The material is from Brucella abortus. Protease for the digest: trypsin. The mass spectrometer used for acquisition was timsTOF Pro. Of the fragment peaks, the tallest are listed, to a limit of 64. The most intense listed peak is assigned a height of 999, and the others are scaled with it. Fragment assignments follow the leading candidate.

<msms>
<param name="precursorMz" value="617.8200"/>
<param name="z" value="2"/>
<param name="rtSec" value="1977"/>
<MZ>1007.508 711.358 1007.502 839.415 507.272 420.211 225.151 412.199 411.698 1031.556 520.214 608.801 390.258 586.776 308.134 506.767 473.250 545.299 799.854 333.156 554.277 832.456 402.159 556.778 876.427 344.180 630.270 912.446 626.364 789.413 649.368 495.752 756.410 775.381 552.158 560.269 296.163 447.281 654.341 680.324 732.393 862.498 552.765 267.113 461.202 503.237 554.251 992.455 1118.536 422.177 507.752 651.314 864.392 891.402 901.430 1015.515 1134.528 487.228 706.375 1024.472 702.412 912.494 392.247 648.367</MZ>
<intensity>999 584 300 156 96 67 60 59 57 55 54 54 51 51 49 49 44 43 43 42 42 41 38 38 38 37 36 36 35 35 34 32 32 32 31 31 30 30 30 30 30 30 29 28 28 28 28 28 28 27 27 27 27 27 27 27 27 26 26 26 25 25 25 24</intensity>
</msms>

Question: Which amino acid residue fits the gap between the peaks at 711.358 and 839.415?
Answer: A gap of 128.057 fits glutamine (Q), residue mass 128.059.

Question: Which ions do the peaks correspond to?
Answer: y4 507.27; y5 654.34; y6 711.36; y7 839.42; y7++ 420.21; y9 1007.51; y7-NH3++ 411.70; y9-NH3++ 495.75; y10-NH3++ 552.77; QGF internal 333.16; y7-NH3++ isotope 412.20

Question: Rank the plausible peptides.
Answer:
#1 LNPAQGFGFQR, 0.99

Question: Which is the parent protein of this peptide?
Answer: IolB protein (BruAb2_0514, Q578K1), residues 192 to 202.

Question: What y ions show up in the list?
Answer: y4, y5, y6, y7 and y9.

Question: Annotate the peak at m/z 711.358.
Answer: That's y6 at m/z 711.358, in other words the last 6 residues (GFGFQR), charge 1+.